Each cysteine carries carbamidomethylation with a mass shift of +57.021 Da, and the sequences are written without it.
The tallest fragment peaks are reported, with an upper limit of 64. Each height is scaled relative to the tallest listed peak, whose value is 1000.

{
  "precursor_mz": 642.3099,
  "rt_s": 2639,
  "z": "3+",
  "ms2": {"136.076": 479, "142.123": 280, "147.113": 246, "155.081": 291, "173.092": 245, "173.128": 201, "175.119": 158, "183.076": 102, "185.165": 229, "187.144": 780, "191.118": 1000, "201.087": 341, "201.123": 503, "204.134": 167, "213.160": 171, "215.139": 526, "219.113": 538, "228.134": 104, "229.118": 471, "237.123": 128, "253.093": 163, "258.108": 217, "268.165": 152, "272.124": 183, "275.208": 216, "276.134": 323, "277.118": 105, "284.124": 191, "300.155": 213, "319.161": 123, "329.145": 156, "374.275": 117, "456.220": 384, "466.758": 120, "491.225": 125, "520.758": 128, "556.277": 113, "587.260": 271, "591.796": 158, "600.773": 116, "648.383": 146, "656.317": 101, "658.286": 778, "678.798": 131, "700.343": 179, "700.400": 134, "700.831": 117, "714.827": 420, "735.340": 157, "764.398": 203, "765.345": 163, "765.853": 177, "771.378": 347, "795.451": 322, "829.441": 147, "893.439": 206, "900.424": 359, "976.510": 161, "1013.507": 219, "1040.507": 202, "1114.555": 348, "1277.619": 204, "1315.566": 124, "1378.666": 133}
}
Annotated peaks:
147.11,y_1 +K
204.13,y_2 +G
319.16,y_3 +D
456.22,y_4 +H
587.26,y_5 +M
700.34,y_6 +L
771.38,y_7 +A
900.42,y_8 +E
1013.51,y_9 +I
1114.56,y_10 +T
1277.62,y_11 +Y
1378.67,y_12 +T
219.11,b_2 +FA
276.13,b_3 +G
191.12,a_2
258.11,GAE internal
272.12,AEA internal
329.15,AGAE internal
136.08,imm. Y
Match: FAGAEATYTIEALMHDGK (0.99)
Modified residues: none
Theoretical neutral mass: 1923.9037 Da
Precursor mass error: +2.2 ppm
Share of listed intensity explained: 37%
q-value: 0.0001
Species: Roseburia intestinalis
Measured neutral mass: 1923.908 Da
Residues the ladder does not order: F1-A2, A4-A6

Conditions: The sample was taken from Roseburia intestinalis L1-82. Recorded for this sample: strain: L1-82; genome: PRJNA30005; medium: YCFA with 0.5% glucose; time: mid-exponential phase. Proteins were subjected to digestion with trypsin. The instrument in this experiment was Q Exactive; ions were fragmented by HCD.